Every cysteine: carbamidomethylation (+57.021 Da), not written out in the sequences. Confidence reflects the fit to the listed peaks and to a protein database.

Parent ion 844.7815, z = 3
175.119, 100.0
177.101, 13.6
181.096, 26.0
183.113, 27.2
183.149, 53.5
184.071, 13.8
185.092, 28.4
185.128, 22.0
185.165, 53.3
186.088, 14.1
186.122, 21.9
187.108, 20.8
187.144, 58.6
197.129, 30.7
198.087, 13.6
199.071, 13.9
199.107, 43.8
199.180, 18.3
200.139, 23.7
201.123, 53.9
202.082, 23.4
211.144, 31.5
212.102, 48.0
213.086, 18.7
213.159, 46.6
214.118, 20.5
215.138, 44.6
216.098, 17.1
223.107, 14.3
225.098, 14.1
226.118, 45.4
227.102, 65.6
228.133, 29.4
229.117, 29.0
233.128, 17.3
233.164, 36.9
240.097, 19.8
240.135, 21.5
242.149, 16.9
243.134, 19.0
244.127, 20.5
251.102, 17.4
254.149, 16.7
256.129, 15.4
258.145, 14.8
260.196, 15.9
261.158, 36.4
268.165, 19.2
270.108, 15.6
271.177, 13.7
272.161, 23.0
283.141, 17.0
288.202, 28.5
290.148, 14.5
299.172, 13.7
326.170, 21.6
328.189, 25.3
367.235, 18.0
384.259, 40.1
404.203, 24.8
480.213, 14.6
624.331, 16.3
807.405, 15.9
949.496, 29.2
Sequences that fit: {"IVK(+43.01)LVDDVGSVVNSDPEVNSYLK": "35%", "none of these": "65%"}
Identified fragments:
175.119, 100.0 unknown
177.101, 13.6 unknown
181.096, 26.0 unknown
183.113, 27.2 unknown
183.149, 53.5 unknown
184.071, 13.8 unknown
185.092, 28.4 unknown
185.128, 22.0 unknown
185.165, 53.3 a2
186.088, 14.1 unknown
186.122, 21.9 unknown
187.108, 20.8 unknown
187.144, 58.6 unknown
197.129, 30.7 unknown
198.087, 13.6 unknown
199.071, 13.9 unknown
199.107, 43.8 unknown
199.180, 18.3 unknown
200.139, 23.7 unknown
201.123, 53.9 unknown
202.082, 23.4 unknown
211.144, 31.5 unknown
212.102, 48.0 unknown
213.086, 18.7 unknown
213.159, 46.6 b2
214.118, 20.5 unknown
215.138, 44.6 unknown
216.098, 17.1 unknown
223.107, 14.3 unknown
225.098, 14.1 unknown
226.118, 45.4 unknown
227.102, 65.6 unknown
228.133, 29.4 unknown
229.117, 29.0 unknown
233.128, 17.3 unknown
233.164, 36.9 unknown
240.097, 19.8 unknown
240.135, 21.5 unknown
242.149, 16.9 unknown
243.134, 19.0 unknown
244.127, 20.5 unknown
251.102, 17.4 unknown
254.149, 16.7 unknown
256.129, 15.4 unknown
258.145, 14.8 unknown
260.196, 15.9 y2
261.158, 36.4 unknown
268.165, 19.2 unknown
270.108, 15.6 unknown
271.177, 13.7 unknown
272.161, 23.0 unknown
283.141, 17.0 unknown
288.202, 28.5 unknown
290.148, 14.5 unknown
299.172, 13.7 unknown
326.170, 21.6 unknown
328.189, 25.3 unknown
367.235, 18.0 b3-NH3
384.259, 40.1 b3
404.203, 24.8 unknown
480.213, 14.6 unknown
624.331, 16.3 y5
807.405, 15.9 unknown
949.496, 29.2 y8

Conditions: The digesting enzyme was trypsin. Fragmentation by HCD.